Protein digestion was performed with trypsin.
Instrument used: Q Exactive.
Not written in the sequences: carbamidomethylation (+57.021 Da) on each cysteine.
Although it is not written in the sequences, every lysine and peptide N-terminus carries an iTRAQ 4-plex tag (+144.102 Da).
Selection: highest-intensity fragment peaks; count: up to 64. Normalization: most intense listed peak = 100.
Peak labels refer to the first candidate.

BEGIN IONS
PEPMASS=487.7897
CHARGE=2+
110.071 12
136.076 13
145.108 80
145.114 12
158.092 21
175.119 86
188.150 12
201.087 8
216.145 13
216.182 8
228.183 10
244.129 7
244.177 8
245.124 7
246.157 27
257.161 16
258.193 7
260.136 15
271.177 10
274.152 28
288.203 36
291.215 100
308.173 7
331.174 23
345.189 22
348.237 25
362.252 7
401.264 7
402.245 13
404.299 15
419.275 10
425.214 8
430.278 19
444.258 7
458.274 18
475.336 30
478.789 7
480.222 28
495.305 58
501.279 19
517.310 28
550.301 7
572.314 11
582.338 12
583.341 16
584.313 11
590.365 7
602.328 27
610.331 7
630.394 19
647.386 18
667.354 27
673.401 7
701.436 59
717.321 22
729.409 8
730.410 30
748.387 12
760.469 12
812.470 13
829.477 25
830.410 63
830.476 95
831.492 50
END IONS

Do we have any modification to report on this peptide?
Negative.

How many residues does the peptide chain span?
Number of residues: 8.

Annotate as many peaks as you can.
175.119 -> y1 | 430.278 -> y4 | 517.310 -> y5 | 630.394 -> y6 | 701.436 -> y7 | 274.152 -> b1 | 345.189 -> b2 | 458.274 -> b3 | 602.328 -> b5 | 158.092 -> y1-NH3 | 257.161 -> y2-NH3 | 584.313 -> b5-H2O | 246.157 -> a1 | 478.789 -> prec-H2O^2+ | 244.129 -> internal SGV | 145.108 -> cleaved tag

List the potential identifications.
EALSGVVR, 99%

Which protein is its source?
Huntingtin-interacting protein 1-related protein (Hip1r, Q9JKY5), residues 557 to 564.

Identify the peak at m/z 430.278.
That peak, m/z 430.278, is y4: the last 4 residues (GVVR), charge 1+.

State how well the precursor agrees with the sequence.
With a calculated m/z of 487.7912, the error comes to -3.1 ppm.

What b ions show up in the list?
b1, b2, b3 and b5.